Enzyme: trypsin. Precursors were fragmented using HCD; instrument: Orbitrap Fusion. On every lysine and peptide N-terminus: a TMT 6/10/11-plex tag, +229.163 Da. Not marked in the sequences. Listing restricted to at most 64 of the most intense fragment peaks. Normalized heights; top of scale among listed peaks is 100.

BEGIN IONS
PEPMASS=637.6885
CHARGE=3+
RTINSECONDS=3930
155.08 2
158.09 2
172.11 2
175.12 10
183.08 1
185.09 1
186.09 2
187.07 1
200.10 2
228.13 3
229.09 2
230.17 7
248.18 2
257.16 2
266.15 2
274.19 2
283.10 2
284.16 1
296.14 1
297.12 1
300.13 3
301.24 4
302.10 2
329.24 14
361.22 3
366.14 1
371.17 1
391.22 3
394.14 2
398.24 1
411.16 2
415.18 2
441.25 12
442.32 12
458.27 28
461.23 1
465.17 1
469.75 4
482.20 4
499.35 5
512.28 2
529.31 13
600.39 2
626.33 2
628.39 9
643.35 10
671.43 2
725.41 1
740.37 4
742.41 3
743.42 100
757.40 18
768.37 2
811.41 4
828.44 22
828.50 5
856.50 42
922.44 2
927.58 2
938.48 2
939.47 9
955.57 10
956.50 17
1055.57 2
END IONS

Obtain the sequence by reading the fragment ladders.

A neutral mass of 1910.044 Da follows from the precursor at m/z 637.6885 with charge 3+.

In the y series, reading runs from the C-terminus and begins at water plus a proton (19.018):
y1 175.12: +156.10 = R
y2 274.19: +99.07 = V
y3 361.22: +87.03 = S
y4 458.27: +97.05 = P
y5 529.31: +71.04 = A
y6 643.35: +114.04 = N
y7 757.40: +114.05 = N
y8 828.44: +71.04 = A
y9 956.50: +128.06 = Q
y10 1055.57: +99.07 = V
From the final y ion to the whole peptide (MH+): 855.48 = an unresolved gap

The b ladder begins at 1.007 (a proton) and is read from the N-terminus:
b1 329.24: +328.23 = V with the terminal +229.16
b2 442.32: +113.08 = L/I
b3 499.35: +57.03 = G
b4 628.39: +129.04 = E
b5 743.42: +115.03 = D
b6 856.50: +113.08 = L/I
b7 955.57: +99.07 = V

It matches VIGEDLVQANNAPSVR, which is 1910.042 Da by calculation. The masses do not tell L from I, so that choice is not read from the ladders.

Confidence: 0.99
Assignments: y1-NH3 (158.09), y3-H2O++ (172.11), y1 (175.12), int(PS) (185.09), int(AN) (186.09), int(GE) (187.07), int(QA) (200.10), int(VQ) (228.13), int(NN) (229.09), intact tag (230.17), y2-NH3 (257.16), int(PSV-H2O) (266.15), y2 (274.19), int(PSV) (284.16), int(ANN) (300.13), a1 (301.24), int(GED) (302.10), b1 (329.24), y3 (361.22), int(ANNA) (371.17), int(IGED) (415.18), y4-NH3 (441.25), b2 (442.32), y4 (458.27), y9-H2O++ (469.75), b3 (499.35), y5-NH3 (512.28), y5 (529.31), a4 (600.39), y6-NH3 (626.33), b4 (628.39), y6 (643.35), b5-H2O (725.41), y7-NH3 (740.37), b5 (743.42), y7 (757.40), y8-NH3 (811.41), y8 (828.44), a6 (828.50), b6 (856.50), a7 (927.58), y9-H2O (938.48), y9-NH3 (939.47), b7 (955.57), y9 (956.50), y10 (1055.57)